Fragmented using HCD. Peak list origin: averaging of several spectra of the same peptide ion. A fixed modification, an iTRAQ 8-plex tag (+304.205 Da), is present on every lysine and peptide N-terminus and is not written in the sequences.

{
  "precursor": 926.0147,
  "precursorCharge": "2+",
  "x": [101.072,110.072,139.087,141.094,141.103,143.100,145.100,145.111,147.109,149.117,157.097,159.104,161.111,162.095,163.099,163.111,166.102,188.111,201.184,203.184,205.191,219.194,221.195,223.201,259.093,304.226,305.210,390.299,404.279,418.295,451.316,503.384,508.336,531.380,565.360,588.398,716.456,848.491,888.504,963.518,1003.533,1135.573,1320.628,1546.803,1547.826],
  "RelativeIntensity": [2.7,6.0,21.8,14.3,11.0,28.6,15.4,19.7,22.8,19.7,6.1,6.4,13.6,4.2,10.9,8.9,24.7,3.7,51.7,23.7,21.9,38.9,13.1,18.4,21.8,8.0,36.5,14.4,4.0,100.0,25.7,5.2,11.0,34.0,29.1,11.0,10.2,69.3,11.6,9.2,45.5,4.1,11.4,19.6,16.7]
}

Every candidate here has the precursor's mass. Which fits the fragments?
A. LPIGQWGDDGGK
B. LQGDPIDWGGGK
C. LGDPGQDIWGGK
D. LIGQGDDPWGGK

D
b and y ions that find a matching peak: 4 for A, 4 for B, 4 for C and 13 for D.

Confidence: 99%
Matched peaks:
  451.316 y1 +K
  508.336 y2 +G
  565.360 y3 +G
  848.491 y5 +PW
  963.518 y6 +D
  1135.573 y8 +GD
  1320.628 y10 +GQ
  418.295 b1 +L
  531.380 b2 +I
  588.398 b3 +G
  716.456 b4 +Q
  888.504 b6 +GD
  1003.533 b7 +D
  390.299 a1
  503.384 a2
  101.072 imm(Q)
  305.210 tag ion